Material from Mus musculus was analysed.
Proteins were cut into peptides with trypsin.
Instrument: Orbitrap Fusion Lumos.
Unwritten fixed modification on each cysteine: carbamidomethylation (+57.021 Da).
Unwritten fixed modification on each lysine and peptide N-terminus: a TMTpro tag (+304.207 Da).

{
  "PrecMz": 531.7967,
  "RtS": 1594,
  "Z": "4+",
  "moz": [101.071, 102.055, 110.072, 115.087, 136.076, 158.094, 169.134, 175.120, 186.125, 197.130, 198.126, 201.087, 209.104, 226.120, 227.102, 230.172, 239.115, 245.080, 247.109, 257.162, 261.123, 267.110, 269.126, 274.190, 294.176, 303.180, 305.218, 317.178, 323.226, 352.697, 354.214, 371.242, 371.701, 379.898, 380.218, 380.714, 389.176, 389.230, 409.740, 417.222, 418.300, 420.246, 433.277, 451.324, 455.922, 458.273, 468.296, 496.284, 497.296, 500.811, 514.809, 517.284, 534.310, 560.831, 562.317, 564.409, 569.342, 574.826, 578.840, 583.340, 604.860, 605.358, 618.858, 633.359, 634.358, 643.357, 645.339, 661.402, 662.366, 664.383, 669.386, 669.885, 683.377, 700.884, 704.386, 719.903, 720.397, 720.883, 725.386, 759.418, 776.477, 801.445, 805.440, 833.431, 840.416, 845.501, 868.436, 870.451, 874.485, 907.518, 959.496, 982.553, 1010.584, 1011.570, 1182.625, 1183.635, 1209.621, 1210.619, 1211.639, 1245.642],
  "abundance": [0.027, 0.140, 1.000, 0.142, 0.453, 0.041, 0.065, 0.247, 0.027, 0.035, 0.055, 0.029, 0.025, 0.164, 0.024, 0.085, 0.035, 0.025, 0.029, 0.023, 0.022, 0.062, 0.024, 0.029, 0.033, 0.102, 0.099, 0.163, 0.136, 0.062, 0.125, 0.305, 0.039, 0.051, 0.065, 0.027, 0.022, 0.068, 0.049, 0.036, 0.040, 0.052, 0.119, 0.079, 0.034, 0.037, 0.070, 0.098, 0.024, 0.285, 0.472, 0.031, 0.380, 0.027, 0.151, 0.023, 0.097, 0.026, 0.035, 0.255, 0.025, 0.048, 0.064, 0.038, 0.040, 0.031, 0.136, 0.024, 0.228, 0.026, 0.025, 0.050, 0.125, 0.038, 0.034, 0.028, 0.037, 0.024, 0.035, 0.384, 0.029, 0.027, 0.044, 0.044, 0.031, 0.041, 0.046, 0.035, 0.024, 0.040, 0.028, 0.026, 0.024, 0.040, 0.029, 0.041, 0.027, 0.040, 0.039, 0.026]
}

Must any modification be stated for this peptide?
No modification to report.

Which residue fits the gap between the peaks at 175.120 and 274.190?
Subtraction gives 99.070, which matches the residue mass of valine (V) (99.068).

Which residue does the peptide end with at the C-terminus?
Residue: arginine (R).

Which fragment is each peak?
110.072 is H immonium, 514.809 is b6++, 136.076 is Y immonium, 759.418 is y6, 534.310 is y4, 371.242 is y3, 583.340 is b7++, 175.120 is y1, 662.366 is b3, 226.120 is int. PQ, 102.055 is E immonium, 645.339 is y5-NH3, 354.214 is y3-NH3, 683.377 is b9++, 305.218 is cleaved tag, 389.230 is b7+++, 380.218 is y6++, 169.134 is int. PV-CO, 618.858 is b8++, 198.126 is int. PQ-CO, 409.740 is b4++, 158.094 is y1-NH3, 418.300 is b1, 1011.570 is b6-NH3, 371.701 is y6-NH3++, 458.273 is b5++, 197.130 is int. PV, 870.451 is y7-H2O, 455.922 is b9+++, 517.284 is y4-NH3, 201.087 is int. AE, 274.190 is y2, 959.496 is y8, 101.071 is Q immonium, 186.125 is y3++, 801.445 is b4-NH3, 574.826 is b7-NH3++, 209.104 is int. HA, 245.080 is int. DE, 227.102 is int. EP, 257.162 is y2-NH3, 261.123 is int. YP

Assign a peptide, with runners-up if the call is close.
LDERPIHAEPQYPVR
P(correct): 99%